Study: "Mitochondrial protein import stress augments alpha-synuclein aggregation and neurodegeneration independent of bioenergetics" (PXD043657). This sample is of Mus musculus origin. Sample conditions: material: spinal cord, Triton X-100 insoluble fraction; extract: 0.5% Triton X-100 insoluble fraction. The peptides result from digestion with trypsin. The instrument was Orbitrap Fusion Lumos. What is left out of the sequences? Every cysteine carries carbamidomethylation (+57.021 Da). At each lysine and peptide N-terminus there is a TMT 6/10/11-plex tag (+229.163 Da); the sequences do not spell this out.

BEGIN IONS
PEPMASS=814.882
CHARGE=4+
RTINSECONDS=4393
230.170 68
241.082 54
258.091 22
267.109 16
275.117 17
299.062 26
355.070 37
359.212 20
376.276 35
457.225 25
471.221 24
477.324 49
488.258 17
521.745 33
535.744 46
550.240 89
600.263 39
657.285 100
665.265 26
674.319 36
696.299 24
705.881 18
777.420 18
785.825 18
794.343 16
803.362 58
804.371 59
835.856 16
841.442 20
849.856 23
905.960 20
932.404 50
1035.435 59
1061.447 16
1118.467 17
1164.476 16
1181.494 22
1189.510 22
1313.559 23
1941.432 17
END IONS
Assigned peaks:
y(1)	376.276
y(2)	477.324
b(1)	359.212
b(2)	488.258
b(4)	674.319
b(5)	803.362
b(6)	932.404
b(7)	1061.447
b(8)	1118.467
b(9)	1189.510
whole tag	230.170
b(5)+i	804.371
Leading candidate: EEGEEEEGAEEEEAAKDESEDTK (very likely)
Molecular formula: C124[13C]12H213N28[15N]3O60 | Calculated monoisotopic mass: 3255.4883 Da | Matched intensity: 34% | Bond coverage: 10 of 22 | Species: Mus musculus | Neutral mass: 3255.499 Da | Stretches of unproven order: G3-E4, E10-D21